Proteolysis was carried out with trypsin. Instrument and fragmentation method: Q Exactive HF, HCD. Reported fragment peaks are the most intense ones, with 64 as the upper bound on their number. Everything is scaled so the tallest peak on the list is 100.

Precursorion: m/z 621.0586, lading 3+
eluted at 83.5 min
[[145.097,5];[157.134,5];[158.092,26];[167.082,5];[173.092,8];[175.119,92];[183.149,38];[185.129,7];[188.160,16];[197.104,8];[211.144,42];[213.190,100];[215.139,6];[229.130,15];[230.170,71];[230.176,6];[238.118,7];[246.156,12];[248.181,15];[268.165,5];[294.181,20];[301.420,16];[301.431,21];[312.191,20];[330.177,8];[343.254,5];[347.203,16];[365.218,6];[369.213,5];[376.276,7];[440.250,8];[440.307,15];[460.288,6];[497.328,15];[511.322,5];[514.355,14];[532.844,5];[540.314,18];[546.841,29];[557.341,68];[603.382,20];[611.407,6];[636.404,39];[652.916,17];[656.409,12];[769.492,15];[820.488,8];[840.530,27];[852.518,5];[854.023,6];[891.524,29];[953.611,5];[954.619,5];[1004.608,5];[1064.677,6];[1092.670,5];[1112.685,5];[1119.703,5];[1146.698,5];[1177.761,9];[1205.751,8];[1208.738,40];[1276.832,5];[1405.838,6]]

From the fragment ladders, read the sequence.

Precursor m/z = 621.0586, charge = 3+, neutral mass = 1860.154 Da.

Start at 19.018 (water plus a proton) and follow the y series from the C-terminus:
y1 175.119: +156.101 = R
y2 246.156: +71.037 = A
y3 347.203: +101.047 = T
y4 460.288: +113.085 = L/I
y5 557.341: +97.053 = P
y6 656.409: +99.068 = V
y7 769.492: +113.083 = L/I
y8 840.530: +71.038 = A
y9 953.611: +113.081 = L/I
y 1208.738: +255.127 = an open gap
From: last y ion; to: whole peptide (MH+); difference: 652.42 = an open gap

Beginning at a proton (1.007), read the b ions from the N-terminus:
b2 440.307: +439.300 = tentatively L/I + P, after taking off the terminal +229.16, order unknown
b3 497.328: +57.021 = G
b 1092.670: +595.342 = an open gap
b 1205.751: +113.081 = L/I

Across the two ladders, b 497.328 to the complement of y 1208.738: 156.10 = R

From these steps alone: {439.300}GR{255.127}LALVPLTAR. I and L are not distinguished.

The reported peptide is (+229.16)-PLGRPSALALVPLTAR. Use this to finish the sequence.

439.300: (+229.16)-PL, 439.300 by calculation
255.127: PSA, 255.122 by calculation
Whole peptide: calculated 1860.151 Da, measured 1860.154.

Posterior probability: 99%
Peak annotations: int(TA-CO) at 145.097 | int(AL-CO) at 157.134 | y1-NH3 at 158.092 | int(TA) at 173.092 | y1 at 175.119 | int(PL-CO) at 183.149 | int(AL) at 185.129 | int(PL) at 211.144 | int(LT) at 215.139 | y2-NH3 at 229.130 | tag ion at 230.170 | y2 at 246.156 | int(PLT-H2O) at 294.181 | int(PLT) at 312.191 | y3-NH3 at 330.177 | y3 at 347.203 | int(PSAL) at 369.213 | int(PSALA) at 440.250 | b2 at 440.307 | y4 at 460.288 | b3 at 497.328 | b8(2+) at 511.322 | y5-NH3 at 540.314 | b9(2+) at 546.841 | y5 at 557.341 | b10(2+) at 603.382 | b4-NH3 at 636.404 | b11(2+) at 652.916 | y6 at 656.409 | y7 at 769.492 | b6-NH3 at 820.488 | y8 at 840.530 | b7-NH3 at 891.524 | y9 at 953.611 | y9 isotope at 954.619 | b8-NH3 at 1004.608 | a9 at 1064.677 | b9 at 1092.670 | a10 at 1177.761 | b10 at 1205.751 | y12 at 1208.738